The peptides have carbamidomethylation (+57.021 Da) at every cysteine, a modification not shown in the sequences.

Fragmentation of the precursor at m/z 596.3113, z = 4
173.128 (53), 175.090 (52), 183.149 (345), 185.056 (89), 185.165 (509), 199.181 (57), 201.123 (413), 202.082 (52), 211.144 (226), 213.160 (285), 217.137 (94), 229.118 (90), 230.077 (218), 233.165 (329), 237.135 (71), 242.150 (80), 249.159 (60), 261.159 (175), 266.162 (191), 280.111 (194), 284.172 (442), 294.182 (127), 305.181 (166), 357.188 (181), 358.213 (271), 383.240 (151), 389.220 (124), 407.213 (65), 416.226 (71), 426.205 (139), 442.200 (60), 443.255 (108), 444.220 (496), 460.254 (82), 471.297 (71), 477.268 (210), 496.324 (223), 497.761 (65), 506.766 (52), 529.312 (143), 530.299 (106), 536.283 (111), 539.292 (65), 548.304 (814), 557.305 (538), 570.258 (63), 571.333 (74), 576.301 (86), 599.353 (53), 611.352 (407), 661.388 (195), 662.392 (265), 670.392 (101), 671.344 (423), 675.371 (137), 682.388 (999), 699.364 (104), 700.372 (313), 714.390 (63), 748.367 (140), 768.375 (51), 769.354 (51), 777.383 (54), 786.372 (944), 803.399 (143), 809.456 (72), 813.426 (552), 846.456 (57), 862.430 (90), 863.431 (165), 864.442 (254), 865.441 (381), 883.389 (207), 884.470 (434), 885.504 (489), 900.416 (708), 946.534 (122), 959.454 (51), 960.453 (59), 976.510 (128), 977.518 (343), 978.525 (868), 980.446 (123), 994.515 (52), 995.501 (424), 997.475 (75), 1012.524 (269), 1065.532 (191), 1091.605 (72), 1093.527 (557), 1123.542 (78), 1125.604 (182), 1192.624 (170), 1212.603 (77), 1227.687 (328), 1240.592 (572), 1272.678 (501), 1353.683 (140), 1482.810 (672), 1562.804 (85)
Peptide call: RAESLNDNPIFIQAMADIVHK, very strong, 99%
Modified residues: none | Molecular formula: C104H168N30O32S | Mass error: -0.0 ppm | Bonds covered: 17 of 20 | Precursor neutral mass: 2381.216 Da
Fragment annotation: [(682.388, "y6"), (786.372, "b7"), (900.416, "b8"), (1482.810, "y13"), (1240.592, "b11-NH3"), (1093.527, "b10-NH3"), (813.426, "y7"), (557.305, "b5"), (185.165, "internal IV-CO"), (1272.678, "y11"), (444.220, "b4"), (284.172, "y2"), (884.470, "y8"), (995.501, "y9-NH3"), (671.344, "b6"), (201.123, "internal SL"), (611.352, "y5"), (183.149, "internal PI-CO"), (233.165, "internal IF-CO"), (213.160, "internal IV"), (358.213, "internal PIF"), (1012.524, "y9"), (211.144, "internal PI"), (496.324, "y4"), (230.077, "internal ND"), (883.389, "b8-NH3"), (266.162, "y2-H2O"), (1125.604, "y10"), (357.188, "b3"), (261.159, "internal IF"), (383.240, "y3"), (529.312, "a5"), (1353.683, "b12-NH3"), (426.205, "b4-H2O"), (389.220, "internal FIQ"), (980.446, "b9-NH3"), (670.392, "internal PIFIQA"), (229.118, "internal DI"), (460.254, "internal FIQA"), (242.150, "internal IQ"), (997.475, "b9"), (471.297, "internal PIFI"), (237.135, "internal VH"), (416.226, "a4"), (539.292, "b5-H2O"), (497.761, "y9-H2O++"), (442.200, "b8-NH3++"), (599.353, "internal PIFIQ"), (173.128, "internal SL-CO"), (202.082, "internal ND-CO"), (994.515, "y9-H2O"), (506.766, "y9++"), (769.354, "b7-NH3")]

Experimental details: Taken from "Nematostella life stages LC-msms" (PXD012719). The sample comes from Nematostella vectensis. enzyme=trypsin. Instrument for these spectra: Q Exactive. Fragment m/z values are singly charged equivalents where a charge could be assigned, and as recorded otherwise.